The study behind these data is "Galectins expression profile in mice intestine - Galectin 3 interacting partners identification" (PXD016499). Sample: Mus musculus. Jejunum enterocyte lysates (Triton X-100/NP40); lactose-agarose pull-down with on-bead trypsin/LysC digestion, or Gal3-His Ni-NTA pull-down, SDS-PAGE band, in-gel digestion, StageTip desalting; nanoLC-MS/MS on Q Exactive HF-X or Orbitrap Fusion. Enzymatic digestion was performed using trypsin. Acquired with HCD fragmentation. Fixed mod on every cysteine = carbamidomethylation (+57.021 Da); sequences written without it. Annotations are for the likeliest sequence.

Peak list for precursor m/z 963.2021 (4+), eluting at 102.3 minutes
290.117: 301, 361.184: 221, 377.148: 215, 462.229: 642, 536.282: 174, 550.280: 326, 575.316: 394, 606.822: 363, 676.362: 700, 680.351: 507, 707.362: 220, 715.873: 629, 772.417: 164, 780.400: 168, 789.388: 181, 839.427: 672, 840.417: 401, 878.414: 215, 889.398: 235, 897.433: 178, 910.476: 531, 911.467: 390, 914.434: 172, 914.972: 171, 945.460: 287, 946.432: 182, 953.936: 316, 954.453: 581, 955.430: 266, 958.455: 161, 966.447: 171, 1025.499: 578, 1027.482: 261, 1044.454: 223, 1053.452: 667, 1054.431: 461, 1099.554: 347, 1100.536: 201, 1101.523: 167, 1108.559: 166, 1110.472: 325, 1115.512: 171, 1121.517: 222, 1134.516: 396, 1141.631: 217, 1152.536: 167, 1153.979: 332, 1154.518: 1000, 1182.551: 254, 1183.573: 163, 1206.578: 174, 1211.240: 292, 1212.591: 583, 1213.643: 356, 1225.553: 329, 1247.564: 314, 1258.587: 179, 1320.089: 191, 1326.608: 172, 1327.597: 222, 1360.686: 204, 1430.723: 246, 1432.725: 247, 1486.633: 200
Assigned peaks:
361.184	y(3)
462.229	y(4)
575.316	y(5)
676.362	y(6)
839.427	y(7)
910.476	y(8)
1025.499	y(9)
1154.518	y(10)
1225.553	y(11)
1326.608	y(12)
1486.633	y(13)
1053.452	y(19)++
1110.472	y(20)++
1153.979	y(21)++
1211.240	y(33)+++
290.117	b(3)
377.148	b(4)
1099.554	b(10)
550.280	b(10)++
606.822	b(11)++
680.351	b(12)++
1430.723	b(13)
715.873	b(13)++
772.417	b(14)++
1044.454	y(19)-H2O++
707.362	b(13)-NH3++
Possible peptides:
1. AM[+15.9949]ASINERPIIFALSNPTAQAECTAEDAYTLTEGR + a sodium ion in place of a proton (+21.982 Da) (site open): 90%
Protein: NAD-dependent malic enzyme, mitochondrial (Me2, Q99KE1) | Residues: 406-440